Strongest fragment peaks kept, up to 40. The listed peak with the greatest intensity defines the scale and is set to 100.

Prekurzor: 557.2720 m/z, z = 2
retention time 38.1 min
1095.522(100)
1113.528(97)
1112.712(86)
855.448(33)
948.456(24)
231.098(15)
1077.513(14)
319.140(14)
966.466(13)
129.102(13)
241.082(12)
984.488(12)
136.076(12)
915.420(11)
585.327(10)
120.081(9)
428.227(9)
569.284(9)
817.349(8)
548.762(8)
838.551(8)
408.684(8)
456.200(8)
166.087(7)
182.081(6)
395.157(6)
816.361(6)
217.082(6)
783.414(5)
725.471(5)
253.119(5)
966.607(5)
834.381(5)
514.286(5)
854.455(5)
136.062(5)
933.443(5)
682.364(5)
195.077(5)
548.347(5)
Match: EEGNFRKSF, firm, 99%
Molecular formula: C49H72N14O16 | Monoisotopic mass: 1112.5251 Da | Error: +3.9 ppm | Bonds covered: 4 of 8 | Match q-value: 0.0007 | Taxon: Homo sapiens | Order not shown by the fragments: G3-K7
Fragment annotation:
- 120.081: imm. F
- 166.087: y(1)
- 231.098: a(2)
- 241.082: b(2)-H2O
- 253.119: y(2)
- 428.227: y(7)++
- 548.762: precursor-NH3++
- 855.448: y(7)
- 948.456: b(8)
- 984.488: y(8)
- 1113.528: precursor
Probable co-eluting peptide: EEATIIHHY [z=2] - y(1) 182.081, y(2) 319.140, y(3) 456.200, y(4) 569.284, y(5) 682.364, y(6) 783.414, y(7) 854.455

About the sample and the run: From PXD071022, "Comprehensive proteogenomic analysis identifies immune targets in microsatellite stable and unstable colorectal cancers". Species sampled: Homo sapiens. Sample details: material: primary tumor tissue (sigmoid colon); clinical group: colon adenocarcinoma; extract: HLA class I peptides (W6/32 immunoprecipitation). Digestion enzyme: none used. Instrument used: Orbitrap Ascend.